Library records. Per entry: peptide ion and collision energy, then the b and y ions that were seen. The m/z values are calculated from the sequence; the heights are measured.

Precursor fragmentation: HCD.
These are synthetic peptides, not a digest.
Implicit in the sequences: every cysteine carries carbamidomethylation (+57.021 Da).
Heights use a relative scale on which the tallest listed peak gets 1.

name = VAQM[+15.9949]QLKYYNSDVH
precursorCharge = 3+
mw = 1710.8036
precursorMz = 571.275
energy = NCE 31
MZ;relative abundance;assignment
156.077;0.42;y1
171.113;0.13;b2
255.145;0.25;y2
299.171;0.04;b3
370.172;0.03;y3
408.226;0.01;b7^2
446.207;0.01;b4
457.204;0.05;y4
569.780;0.02;y9^2
571.289;1.00;b9^2
574.265;0.02;b5
633.809;0.03;y10^2
687.349;0.03;b6
707.327;0.15;y11^2
734.310;0.10;y6
771.356;0.15;y12^2
806.875;0.29;y13^2
815.444;0.02;b7
897.374;0.10;y7
978.508;0.02;b8
1025.469;0.04;y8
1138.553;0.02;y9
1457.673;0.02;b12

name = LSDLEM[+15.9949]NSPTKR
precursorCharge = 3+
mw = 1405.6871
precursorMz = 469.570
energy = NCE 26
MZ;relative abundance;assignment
175.119;0.02;y1
201.123;0.14;b2
316.150;0.05;b3
425.216;0.06;y7^2
489.737;0.12;y8^2
501.314;0.07;y4
546.279;0.17;y9^2
588.346;0.03;y5
603.793;0.62;y10^2
647.309;1.00;y11^2
702.389;0.04;y6
849.425;0.03;y7
978.467;0.02;y8

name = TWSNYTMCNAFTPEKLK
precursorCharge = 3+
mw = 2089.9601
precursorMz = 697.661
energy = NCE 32
MZ;relative abundance;assignment
147.113;0.51;y1
260.197;0.35;y2
288.134;0.66;b2
307.697;0.05;y5^2
358.221;0.05;y6^2
375.166;0.07;b3
388.292;0.20;y3
489.209;0.06;b4
604.311;0.13;y10^2
614.387;1.00;y5
652.273;0.07;b5
669.831;0.09;y11^2
715.435;0.55;y6
720.355;0.13;y12^2
801.886;0.14;y13^2
858.908;0.05;y14^2
862.503;0.31;y7
902.424;0.29;y15^2
933.540;0.17;y8
1047.583;0.21;y9
1207.614;0.24;y10
1338.654;0.13;y11
1439.702;0.14;y12

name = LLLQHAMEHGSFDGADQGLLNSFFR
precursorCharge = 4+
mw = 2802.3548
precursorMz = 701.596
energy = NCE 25
MZ;relative abundance;assignment
175.119;0.05;y1
227.175;0.06;b2
322.187;0.07;y2
335.669;0.02;y5^2
392.211;0.09;y6^2
448.753;0.03;y7^2
469.256;0.11;y3
477.264;0.02;y8^2
512.914;0.01;b14^3
536.593;0.01;b15^3
541.293;0.03;y9^2
556.288;0.24;y4
574.935;0.16;b16^3
609.308;0.01;b11^2
617.621;0.06;b17^3
636.628;0.34;b18^3
670.331;0.84;y5
674.323;0.02;b19^3
676.414;0.01;b6
682.843;0.02;b12^2
740.356;0.06;b13^2
768.867;0.17;b14^2
779.043;0.04;b22^3
783.415;0.72;y6
804.385;0.33;b15^2
861.899;0.31;b16^2
896.499;0.08;y7
925.928;0.12;b17^2
936.497;0.03;b8
953.520;0.20;y8
954.439;1.00;b18^2
1010.981;0.33;b19^2
1067.523;0.03;b20^2

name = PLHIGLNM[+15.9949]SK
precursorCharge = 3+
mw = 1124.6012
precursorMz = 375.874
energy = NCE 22
MZ;relative abundance;assignment
147.113;0.08;y1
174.605;0.05;b3^2
211.144;0.01;b2
231.147;0.11;b4^2
234.145;0.08;y2
248.115;0.04;y4^2
259.658;0.31;b5^2
304.657;0.08;y5^2
316.200;0.12;b6^2
333.168;0.03;y6^2
348.203;1.00;b3
373.221;0.16;b7^2
381.180;0.13;y3
389.710;0.27;y7^2
446.739;0.09;b8^2
458.239;0.13;y8^2
461.287;0.06;b4
490.255;0.01;b9^2
495.223;0.72;y4
514.781;0.51;y9^2
518.309;0.40;b5
608.307;0.36;y5
631.393;0.08;b6
665.329;0.82;y6
745.436;0.04;b7
778.413;0.13;y7

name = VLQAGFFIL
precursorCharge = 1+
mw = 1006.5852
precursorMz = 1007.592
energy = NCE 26
MZ;relative abundance;assignment
213.160;0.08;b2
245.186;0.07;y2
341.218;0.38;b3
392.254;0.03;y3
412.255;0.16;b4
469.277;0.21;b5
539.323;0.04;y4
596.344;0.02;y5
616.345;0.64;b6
667.381;0.13;y6
763.414;1.00;b7
795.440;0.16;y7
876.498;0.55;b8

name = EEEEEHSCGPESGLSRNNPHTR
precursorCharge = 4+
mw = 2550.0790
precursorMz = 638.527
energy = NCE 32
MZ;relative abundance;assignment
175.119;0.05;y1
255.643;0.03;y4^2
259.092;0.11;b2
413.550;0.05;y11^3
488.915;0.17;y13^3
491.252;0.08;y8^2
507.922;0.04;y14^3
510.278;0.06;y4
547.794;0.09;y9^2
576.305;0.44;y10^2
619.821;1.00;y11^2
635.963;0.15;y17^3
678.977;0.04;y18^3
684.342;0.43;y12^2
721.991;0.13;y19^3
732.869;0.31;y13^2
761.379;0.33;y14^2
765.005;0.20;y20^3
808.019;0.05;y21^3
841.395;0.19;y15^2
884.911;0.31;y16^2
953.440;0.06;y17^2

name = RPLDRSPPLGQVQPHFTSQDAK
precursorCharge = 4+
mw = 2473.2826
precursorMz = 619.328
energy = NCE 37
MZ;relative abundance;assignment
147.113;0.32;y1
218.150;0.55;y2
319.690;0.15;b5^2
333.177;0.07;y3
363.206;0.07;b6^2
406.563;0.02;b11^3
411.733;0.03;b7^2
439.586;0.03;b12^3
461.235;0.04;y4
467.225;0.08;y8^2
482.272;0.19;b4
515.751;0.06;y9^2
516.801;0.17;b9^2
545.312;0.37;b10^2
548.267;0.13;y5
560.309;0.14;b15^3
609.341;1.00;b11^2
638.373;0.03;b5
643.015;0.08;b17^3
649.315;0.20;y6
658.875;0.42;b12^2
672.025;0.07;b18^3
722.905;0.96;b13^2
753.054;0.11;b20^3
771.431;0.04;b14^2
778.397;0.03;y14^2
796.384;0.30;y7
839.960;0.19;b15^2
875.450;0.02;y16^2
913.495;0.03;b16^2
933.442;0.09;y8
1030.495;0.21;y9